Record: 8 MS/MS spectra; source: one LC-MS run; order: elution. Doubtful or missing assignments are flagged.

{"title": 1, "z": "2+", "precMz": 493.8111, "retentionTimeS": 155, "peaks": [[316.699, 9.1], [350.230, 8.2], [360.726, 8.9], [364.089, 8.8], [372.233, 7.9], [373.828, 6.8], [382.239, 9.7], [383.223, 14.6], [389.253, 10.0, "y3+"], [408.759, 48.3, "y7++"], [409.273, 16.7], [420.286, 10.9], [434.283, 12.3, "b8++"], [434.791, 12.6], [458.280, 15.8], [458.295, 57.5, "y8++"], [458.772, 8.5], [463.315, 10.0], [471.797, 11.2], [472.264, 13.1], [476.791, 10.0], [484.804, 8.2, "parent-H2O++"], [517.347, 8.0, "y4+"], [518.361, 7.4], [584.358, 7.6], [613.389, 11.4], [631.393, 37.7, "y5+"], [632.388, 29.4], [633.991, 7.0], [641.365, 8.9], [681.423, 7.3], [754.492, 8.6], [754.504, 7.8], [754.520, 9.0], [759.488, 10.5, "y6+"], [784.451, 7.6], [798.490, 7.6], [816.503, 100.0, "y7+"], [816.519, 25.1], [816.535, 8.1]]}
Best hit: AVGKNKRLT (near certain)
Molecular formula: C42H79N15O12; Protein: Small ribosomal subunit protein eS1 (Rps3a, P97351); Residues: 2-10

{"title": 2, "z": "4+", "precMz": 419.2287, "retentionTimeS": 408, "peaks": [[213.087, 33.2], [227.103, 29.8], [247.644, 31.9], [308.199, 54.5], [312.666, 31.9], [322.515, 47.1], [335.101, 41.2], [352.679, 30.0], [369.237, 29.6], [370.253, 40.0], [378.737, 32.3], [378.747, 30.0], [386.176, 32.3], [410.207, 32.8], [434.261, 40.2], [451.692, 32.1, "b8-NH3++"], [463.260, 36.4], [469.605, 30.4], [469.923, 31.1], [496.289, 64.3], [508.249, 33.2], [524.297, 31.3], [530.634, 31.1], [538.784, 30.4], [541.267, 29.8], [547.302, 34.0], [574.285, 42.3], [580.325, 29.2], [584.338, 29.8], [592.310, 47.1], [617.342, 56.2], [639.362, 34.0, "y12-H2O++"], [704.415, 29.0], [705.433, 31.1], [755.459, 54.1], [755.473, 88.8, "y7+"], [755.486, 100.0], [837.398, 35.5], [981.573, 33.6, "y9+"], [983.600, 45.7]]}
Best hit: SYQEGKPEPAKQALK (toss-up)

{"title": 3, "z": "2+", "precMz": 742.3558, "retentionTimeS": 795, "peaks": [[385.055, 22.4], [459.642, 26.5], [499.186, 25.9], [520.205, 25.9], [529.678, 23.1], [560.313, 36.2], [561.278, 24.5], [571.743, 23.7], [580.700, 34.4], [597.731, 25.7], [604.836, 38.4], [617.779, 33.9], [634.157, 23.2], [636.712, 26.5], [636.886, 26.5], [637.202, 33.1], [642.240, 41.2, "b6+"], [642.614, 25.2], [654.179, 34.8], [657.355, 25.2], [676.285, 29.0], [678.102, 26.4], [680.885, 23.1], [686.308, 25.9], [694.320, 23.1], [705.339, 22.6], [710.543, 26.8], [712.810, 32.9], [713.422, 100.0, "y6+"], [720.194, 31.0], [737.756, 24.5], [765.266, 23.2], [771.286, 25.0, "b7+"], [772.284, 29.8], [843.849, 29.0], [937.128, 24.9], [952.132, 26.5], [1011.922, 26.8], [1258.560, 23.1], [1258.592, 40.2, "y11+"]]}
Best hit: PQDGEDEPELVQK (very likely)
Molecular formula: C62H98N16O26; Protein: ATP-dependent Clp protease proteolytic subunit, mitochondrial (Clpp, O88696); Residues: 245-257

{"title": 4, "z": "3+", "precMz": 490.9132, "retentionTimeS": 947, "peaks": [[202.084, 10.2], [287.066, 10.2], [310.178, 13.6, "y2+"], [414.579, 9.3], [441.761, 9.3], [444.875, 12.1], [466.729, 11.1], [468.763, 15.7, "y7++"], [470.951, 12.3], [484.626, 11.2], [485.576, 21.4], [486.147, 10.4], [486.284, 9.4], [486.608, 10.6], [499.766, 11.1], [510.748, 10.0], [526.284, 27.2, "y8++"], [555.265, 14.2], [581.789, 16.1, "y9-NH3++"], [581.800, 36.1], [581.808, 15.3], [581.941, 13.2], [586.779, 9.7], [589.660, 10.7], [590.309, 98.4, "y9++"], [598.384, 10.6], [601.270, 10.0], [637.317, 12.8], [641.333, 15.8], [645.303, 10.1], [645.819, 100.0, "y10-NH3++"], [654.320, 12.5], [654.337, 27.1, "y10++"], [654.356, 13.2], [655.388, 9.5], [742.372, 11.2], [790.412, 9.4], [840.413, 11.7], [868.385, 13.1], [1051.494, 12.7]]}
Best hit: YQQDLDRELYK (near certain)
Molecular formula: C65H99N17O22; Protein: ATP synthase peripheral stalk subunit F6, mitochondrial (Atp5pf, P97450); Residues: 67-77

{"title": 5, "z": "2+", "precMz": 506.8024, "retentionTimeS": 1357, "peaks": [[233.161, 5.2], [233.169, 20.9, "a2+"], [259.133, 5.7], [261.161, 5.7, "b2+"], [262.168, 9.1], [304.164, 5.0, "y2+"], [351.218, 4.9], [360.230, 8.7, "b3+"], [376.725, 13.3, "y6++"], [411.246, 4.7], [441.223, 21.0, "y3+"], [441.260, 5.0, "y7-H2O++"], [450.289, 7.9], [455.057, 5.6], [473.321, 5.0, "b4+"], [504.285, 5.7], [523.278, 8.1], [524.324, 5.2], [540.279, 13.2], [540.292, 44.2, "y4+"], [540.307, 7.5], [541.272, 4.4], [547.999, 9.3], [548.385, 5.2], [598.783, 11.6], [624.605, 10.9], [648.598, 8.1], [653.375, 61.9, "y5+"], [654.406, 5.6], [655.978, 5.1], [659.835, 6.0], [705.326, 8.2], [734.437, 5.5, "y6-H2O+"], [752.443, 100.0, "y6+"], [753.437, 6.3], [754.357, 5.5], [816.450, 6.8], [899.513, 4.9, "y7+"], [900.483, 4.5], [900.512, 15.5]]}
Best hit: LFVLVHRE (near certain)
Molecular formula: C48H77N13O11; Protein: Signal peptidase complex catalytic subunit SEC11A (Sec11a, Q9R0P6); Residues: 172-179

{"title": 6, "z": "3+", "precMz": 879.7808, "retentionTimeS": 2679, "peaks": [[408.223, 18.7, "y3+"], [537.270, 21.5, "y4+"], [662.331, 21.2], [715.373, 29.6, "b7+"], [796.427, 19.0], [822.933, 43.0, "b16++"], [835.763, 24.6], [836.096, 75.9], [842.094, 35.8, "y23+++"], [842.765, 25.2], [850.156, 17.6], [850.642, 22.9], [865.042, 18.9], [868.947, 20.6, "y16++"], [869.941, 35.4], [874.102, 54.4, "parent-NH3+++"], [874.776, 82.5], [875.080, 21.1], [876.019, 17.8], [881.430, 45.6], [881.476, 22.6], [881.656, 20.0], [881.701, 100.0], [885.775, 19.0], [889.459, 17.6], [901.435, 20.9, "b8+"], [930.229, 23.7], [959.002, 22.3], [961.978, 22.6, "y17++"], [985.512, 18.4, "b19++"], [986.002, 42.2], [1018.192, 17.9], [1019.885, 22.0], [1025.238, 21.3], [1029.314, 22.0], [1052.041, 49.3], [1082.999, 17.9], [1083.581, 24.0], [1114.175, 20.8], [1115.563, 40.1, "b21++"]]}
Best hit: [Acetyl]-ASESGKLWGGRFVGAVDPIMEKFN (very likely)
Molecular formula: C119H181N31O35S; Protein: Argininosuccinate lyase (Asl, Q91YI0); Residues: 2-25

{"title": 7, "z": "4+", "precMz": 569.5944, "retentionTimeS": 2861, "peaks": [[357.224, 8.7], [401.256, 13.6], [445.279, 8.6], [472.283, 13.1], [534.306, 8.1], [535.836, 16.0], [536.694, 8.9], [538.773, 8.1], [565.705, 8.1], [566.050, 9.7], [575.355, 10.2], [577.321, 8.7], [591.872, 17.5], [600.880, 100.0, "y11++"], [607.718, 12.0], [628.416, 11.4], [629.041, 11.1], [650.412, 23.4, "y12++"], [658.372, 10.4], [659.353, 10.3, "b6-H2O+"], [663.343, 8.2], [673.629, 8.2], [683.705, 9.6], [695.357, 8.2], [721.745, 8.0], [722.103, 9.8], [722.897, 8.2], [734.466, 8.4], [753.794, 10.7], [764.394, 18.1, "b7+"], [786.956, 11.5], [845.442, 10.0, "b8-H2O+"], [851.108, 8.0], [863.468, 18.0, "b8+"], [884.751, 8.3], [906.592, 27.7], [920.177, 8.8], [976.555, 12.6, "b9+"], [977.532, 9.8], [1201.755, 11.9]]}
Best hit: LSSNKFSVLVPLLARGGKLYL (toss-up)

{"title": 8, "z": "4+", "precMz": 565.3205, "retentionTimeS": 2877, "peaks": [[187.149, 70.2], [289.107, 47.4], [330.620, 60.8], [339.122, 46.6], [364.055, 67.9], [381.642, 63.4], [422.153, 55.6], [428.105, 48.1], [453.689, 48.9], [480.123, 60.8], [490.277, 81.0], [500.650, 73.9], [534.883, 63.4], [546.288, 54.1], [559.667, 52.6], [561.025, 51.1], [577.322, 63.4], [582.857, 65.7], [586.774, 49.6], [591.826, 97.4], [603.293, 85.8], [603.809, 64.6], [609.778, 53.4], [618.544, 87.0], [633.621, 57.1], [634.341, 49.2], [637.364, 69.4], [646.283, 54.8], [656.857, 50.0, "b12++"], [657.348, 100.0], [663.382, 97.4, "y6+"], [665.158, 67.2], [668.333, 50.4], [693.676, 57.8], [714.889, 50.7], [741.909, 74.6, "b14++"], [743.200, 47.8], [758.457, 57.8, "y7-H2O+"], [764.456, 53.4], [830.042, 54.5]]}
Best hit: AVREVFHTGLAMLGLPPLSHI (toss-up)

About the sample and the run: The sample was sourced from Mus musculus. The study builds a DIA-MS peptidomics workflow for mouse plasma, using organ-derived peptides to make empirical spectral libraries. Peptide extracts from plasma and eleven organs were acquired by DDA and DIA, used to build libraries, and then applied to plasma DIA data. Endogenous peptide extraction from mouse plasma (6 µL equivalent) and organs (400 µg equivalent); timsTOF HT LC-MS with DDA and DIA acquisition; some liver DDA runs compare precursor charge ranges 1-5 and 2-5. Conditions of this sample: material: liver; extract: endogenous peptide extract. Peptides analyzed as is, no protease digest. Acquired on timsTOF HT.